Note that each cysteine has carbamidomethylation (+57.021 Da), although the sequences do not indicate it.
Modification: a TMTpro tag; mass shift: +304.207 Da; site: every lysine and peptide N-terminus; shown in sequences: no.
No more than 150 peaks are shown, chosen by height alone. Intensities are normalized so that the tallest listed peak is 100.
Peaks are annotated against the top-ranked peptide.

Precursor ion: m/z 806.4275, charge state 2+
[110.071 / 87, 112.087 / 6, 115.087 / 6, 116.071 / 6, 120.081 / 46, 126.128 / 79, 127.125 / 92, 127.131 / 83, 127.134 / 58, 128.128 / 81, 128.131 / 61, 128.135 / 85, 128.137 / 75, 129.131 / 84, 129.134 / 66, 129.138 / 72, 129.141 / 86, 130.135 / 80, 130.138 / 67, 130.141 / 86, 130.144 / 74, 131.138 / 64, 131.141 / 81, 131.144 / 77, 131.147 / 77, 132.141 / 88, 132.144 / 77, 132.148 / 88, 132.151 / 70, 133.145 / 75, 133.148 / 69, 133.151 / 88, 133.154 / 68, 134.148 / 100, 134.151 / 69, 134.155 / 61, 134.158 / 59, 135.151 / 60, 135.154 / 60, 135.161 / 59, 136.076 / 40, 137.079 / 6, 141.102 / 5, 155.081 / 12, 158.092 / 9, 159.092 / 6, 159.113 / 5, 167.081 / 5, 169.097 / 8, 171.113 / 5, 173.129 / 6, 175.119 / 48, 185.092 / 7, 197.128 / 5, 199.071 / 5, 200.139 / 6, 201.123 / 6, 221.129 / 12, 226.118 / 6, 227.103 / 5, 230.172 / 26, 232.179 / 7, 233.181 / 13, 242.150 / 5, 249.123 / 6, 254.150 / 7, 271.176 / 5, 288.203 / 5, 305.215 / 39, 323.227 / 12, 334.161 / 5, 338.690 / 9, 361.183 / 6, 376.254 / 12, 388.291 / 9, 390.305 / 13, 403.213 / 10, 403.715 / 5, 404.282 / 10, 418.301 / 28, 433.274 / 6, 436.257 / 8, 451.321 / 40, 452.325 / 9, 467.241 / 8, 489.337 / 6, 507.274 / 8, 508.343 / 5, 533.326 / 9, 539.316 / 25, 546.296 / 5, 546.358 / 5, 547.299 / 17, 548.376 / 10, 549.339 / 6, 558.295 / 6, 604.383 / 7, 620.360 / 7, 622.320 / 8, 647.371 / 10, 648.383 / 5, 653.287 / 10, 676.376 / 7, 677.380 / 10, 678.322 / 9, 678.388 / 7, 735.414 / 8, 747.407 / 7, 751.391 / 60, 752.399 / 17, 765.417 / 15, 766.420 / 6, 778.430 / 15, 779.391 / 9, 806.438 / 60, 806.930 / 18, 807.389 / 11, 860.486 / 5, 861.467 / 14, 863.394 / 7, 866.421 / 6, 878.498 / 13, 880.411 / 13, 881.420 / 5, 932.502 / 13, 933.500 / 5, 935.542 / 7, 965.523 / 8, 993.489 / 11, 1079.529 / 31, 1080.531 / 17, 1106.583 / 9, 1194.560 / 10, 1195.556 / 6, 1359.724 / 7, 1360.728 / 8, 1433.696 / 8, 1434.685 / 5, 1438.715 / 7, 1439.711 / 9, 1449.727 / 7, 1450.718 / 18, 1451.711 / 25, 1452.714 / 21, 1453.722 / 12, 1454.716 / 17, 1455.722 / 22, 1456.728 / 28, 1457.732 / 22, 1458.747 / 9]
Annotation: 112.09: immonium R-NH3, 120.08: immonium F, 126.13: reporter, 127.13: reporter, 127.13: reporter, 127.13: reporter, 128.13: reporter, 128.13: reporter, 128.14: reporter, 128.14: reporter, 129.13: reporter, 129.13: reporter, 129.14: reporter, 129.14: reporter, 130.14: reporter, 130.14: reporter, 130.14: reporter, 130.14: reporter, 131.14: reporter, 131.14: reporter, 131.14: reporter, 131.15: reporter, 132.14: reporter, 132.14: reporter, 132.15: reporter, 132.15: reporter, 133.15: reporter, 133.15: reporter, 133.15: reporter, 133.15: reporter, 134.15: reporter, 134.15: reporter, 134.16: reporter, 134.16: reporter, 135.15: reporter, 135.15: reporter, 135.16: reporter, 158.09: y1-NH3, 175.12: y1, 271.18: y2-NH3, 288.20: y2, 305.22: cleaved tag, 390.31: a1, 418.30: b1, 533.33: b2, 647.37: b3, 751.39: y6, 752.40: y6 isotope, 861.47: b5, 866.42: y7, 932.50: b6, 933.50: b6 isotope, 1079.53: y9, 1080.53: y9 isotope, 1194.56: y10, 1195.56: y10 isotope
Top hit: IDNVDAFMNIR
Confidence in the match: very high
Not ruled out: none
Mass error: -0.4 ppm
Cleavages seen: 8 of 10
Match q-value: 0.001
Source protein: U7 snRNA-associated Sm-like protein LSm10 (LSM10, Q969L4)
Location: 43-53
Species: Homo sapiens
Measured neutral mass: 1610.840 Da
Residues whose order the peaks leave open: F7-N9

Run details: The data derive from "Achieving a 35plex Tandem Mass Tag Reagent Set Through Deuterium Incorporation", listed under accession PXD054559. The sample originates from Homo sapiens. Sample conditions: material: cells. Cleavage enzyme: trypsin. Fragmented by HCD.